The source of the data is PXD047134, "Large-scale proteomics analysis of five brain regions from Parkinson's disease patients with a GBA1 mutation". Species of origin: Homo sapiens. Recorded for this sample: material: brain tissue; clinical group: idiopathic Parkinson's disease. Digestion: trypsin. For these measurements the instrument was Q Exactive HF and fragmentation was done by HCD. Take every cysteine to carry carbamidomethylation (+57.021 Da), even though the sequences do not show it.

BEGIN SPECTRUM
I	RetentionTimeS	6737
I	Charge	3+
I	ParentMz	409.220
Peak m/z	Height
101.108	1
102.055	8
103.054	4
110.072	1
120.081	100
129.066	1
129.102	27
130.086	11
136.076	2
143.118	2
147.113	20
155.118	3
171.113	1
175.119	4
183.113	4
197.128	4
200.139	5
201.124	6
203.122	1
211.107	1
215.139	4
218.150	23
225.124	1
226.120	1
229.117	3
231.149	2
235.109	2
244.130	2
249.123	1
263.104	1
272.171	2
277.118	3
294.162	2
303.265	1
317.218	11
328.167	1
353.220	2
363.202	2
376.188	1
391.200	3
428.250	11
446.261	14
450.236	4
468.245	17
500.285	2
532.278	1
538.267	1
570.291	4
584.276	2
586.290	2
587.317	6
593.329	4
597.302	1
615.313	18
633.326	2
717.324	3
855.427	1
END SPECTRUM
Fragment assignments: 147.113 y1 +K | 218.150 y2 +A | 317.218 y3 +V | 446.261 y4 +E | 593.329 y5 +F | 855.427 y7 +DF | 633.326 b5 | 129.102 y1-H2O | 130.086 y1-NH3 | 200.139 y2-H2O | 201.124 y2-NH3 | 428.250 y4-H2O | 225.124 b2-H2O | 353.220 b3-H2O | 468.245 b4-H2O | 615.313 b5-H2O | 102.055 a1 | 215.139 a2 | 143.118 internal-VA-CO | 171.113 internal-VA | 211.107 internal-EV-H2O | 229.117 internal-EV | 235.109 internal-DF-CO | 244.130 internal-KD | 249.123 internal-FE-CO | 263.104 internal-DF | 277.118 internal-FE | 376.188 internal-FEV | 391.200 internal-KDF | 538.267 internal-KDFF | 101.108 immonium K | 120.081 immonium F
Match: EIKDFFEVAK [firm]
Intensity explained: 84%
Backbone bonds with an ion: 6 of 9
Taxon: Homo sapiens
Observed mass: 1224.638 Da
Residues the ladder does not order: E1-K3, D4-F5